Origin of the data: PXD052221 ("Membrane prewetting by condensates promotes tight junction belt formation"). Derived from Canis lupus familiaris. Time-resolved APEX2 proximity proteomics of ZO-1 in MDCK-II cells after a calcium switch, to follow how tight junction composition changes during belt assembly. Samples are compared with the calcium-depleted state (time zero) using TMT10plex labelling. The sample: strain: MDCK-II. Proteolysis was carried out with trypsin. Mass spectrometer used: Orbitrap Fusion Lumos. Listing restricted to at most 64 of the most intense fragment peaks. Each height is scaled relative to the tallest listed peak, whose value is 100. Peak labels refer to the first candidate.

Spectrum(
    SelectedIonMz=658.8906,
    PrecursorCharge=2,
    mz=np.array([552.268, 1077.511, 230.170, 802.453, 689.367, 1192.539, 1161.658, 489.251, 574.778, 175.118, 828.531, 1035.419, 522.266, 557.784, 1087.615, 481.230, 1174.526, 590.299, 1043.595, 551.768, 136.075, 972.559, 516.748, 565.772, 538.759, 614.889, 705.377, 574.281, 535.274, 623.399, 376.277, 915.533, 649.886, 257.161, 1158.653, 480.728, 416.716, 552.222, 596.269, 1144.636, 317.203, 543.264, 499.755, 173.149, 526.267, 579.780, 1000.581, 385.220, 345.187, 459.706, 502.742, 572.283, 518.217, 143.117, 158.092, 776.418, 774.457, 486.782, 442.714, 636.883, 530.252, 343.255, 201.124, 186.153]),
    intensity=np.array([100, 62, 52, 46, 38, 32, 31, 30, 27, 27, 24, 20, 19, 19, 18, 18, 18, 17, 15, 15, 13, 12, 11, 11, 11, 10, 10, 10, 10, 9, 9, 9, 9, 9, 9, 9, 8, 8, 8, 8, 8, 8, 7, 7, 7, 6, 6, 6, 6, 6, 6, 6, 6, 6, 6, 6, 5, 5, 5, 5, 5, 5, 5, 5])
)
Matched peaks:
y1	175.118
y8	828.531
y10	1000.581
b1	317.203
b3	489.251
b4	590.299
b5	689.367
b6	802.453
b7	915.533
b8	972.559
b9	1043.595
y1-NH3	158.092
y2-NH3	257.161
y4-NH3	385.220
b4-H2O	572.283
a6	774.457
parent-H2O++	649.886
whole tag	230.170
Shortlist: {"(+229.16)-SGDTVLIGAVR": 0.99}
Modified residues: a TMT 6/10/11-plex tag on the N-terminus
Molecular formula: C54[13C]4H102N15[15N]O18
Explained intensity: 34%
Backbone bonds with an ion: 9 of 10
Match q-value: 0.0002
Protein's organism: Canis lupus
Order not shown by the fragments: G2-D3